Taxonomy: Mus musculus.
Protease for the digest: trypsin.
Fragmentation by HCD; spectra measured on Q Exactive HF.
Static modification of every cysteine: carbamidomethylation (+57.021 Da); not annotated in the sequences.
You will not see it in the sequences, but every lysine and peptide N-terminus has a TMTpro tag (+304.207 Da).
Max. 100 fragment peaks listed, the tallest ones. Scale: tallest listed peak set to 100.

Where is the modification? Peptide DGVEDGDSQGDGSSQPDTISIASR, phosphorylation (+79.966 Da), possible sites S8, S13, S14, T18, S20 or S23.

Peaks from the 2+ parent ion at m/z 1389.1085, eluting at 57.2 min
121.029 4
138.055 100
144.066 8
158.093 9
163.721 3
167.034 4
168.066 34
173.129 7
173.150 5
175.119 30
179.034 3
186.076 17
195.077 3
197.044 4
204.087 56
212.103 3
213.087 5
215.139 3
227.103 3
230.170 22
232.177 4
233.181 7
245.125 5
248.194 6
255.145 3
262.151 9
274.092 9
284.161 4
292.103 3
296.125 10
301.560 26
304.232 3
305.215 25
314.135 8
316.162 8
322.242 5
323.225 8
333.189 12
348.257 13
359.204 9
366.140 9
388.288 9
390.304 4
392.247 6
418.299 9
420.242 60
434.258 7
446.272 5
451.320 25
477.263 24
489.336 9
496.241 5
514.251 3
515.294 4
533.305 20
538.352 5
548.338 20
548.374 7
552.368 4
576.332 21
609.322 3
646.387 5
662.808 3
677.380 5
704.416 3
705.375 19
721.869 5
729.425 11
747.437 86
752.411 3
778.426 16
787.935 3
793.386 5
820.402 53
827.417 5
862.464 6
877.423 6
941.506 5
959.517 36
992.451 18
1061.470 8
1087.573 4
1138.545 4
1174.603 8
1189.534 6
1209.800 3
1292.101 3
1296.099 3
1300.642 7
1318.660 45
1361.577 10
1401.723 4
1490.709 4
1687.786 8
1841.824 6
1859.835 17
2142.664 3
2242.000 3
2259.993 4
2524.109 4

Supporting ion data: y13 at 1318.660 and y15 at 1490.709. Fit: S8, not S13. Putting the modification on S8 matches y11 at 1174.603, y13 at 1318.660 and y15 at 1490.709; putting it on S14 does not. y7 at 747.437, y9 at 959.517 and y13 at 1318.660 will fit S8 but will not fit T18. Modification site S8, peptide DGVEDGDS(ph)QGDGSSQPDTISIASR.

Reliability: firm
What each peak is: 747.437 is y7, 420.242 is b1, 820.402 is b5, 1318.660 is y13, 959.517 is y9, 175.119 is y1, 305.215 is cleaved tag, 477.263 is b2, 576.332 is b3, 533.305 is y5, 548.338 is a3, 705.375 is b4, 992.451 is b7, 1859.835 is y19-H3PO4, 333.189 is y3, 729.425 is y7-H2O, 296.125 is int PDT-H2O, 1361.577 is b11-H3PO4, 158.093 is y1-NH3, 262.151 is y2, 1061.470 is b8-H3PO4, 316.162 is y3-NH3, 1174.603 is y11, 314.135 is int PDT, 1687.786 is y17-H3PO4, 1300.642 is y13-H2O, 877.423 is b6, 1189.534 is b9-H3PO4, 392.247 is a1, 862.464 is y8, 446.272 is y4, 677.380 is a4, 646.387 is y6, 941.506 is y9-H2O, 213.087 is int PD, 245.125 is y2-NH3, 1490.709 is y15, 1087.573 is y10, 515.294 is y5-H2O, 2259.993 is y23-H3PO4, 215.139 is int TI, 514.251 is int PDTIS